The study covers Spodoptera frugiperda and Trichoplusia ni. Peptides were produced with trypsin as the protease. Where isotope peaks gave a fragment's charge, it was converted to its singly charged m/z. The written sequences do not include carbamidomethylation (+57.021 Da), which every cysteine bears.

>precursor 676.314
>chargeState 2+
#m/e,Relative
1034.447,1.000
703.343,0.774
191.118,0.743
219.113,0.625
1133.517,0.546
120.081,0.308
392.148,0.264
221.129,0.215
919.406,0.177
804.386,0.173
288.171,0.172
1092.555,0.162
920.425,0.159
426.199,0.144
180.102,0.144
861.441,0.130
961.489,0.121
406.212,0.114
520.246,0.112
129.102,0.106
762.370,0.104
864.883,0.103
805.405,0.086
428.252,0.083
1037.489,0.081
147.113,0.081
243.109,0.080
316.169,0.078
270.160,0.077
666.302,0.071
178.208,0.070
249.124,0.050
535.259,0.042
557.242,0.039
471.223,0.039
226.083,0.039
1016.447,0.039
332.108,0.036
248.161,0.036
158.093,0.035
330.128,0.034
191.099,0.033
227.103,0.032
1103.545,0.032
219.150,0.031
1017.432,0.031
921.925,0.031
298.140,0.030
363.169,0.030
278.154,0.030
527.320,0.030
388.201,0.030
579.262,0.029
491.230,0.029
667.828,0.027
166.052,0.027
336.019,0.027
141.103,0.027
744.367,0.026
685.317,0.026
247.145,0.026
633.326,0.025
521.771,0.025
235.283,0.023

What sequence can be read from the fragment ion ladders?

Taking the precursor at m/z 676.314 with its charge of 2+, we get a neutral mass of 1350.613 Da.

Series: y; read from: C-terminus; start: water plus a proton (19.018):
y1 147.113: +128.095 = K
y2 278.154: +131.041 = M
y3 406.212: +128.058 = Q
y4 535.259: +129.047 = E
y6 703.343: +168.084 = a gap consistent with A + P
y7 804.386: +101.043 = T
y9 1034.447: +230.061 = perhaps D + D
y10 1133.517: +99.070 = V
Going from the last y ion to the whole peptide (MH+): 218.10 = a gap consistent with A + F

That gives [218.10]V[230.061]T[168.084]EQMK; these steps do not settle the rest.

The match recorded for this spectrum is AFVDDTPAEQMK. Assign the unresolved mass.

- AF: calculated 218.106, observed 218.10
- DD: calculated 230.054, observed 230.061
- PA: calculated 168.090, observed 168.084
Whole peptide: calculated 1350.613 Da, measured 1350.613.

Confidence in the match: 99%
What each peak is: 1034.447 is y_9 | 703.343 is y_6 | 191.118 is a_2 | 219.113 is b_2 | 1133.517 is y_10 | 120.081 is imm F | 804.386 is y_7 | 426.199 is internal PAEQ | 406.212 is y_3 | 129.102 is y_1-H2O | 147.113 is y_1 | 535.259 is y_4 | 557.242 is internal PAEQM | 1016.447 is y_9-H2O | 332.108 is internal DDT | 330.128 is internal VDD | 219.150 is internal FV-CO | 298.140 is internal PAE | 278.154 is y_2 | 388.201 is y_3-H2O | 247.145 is internal FV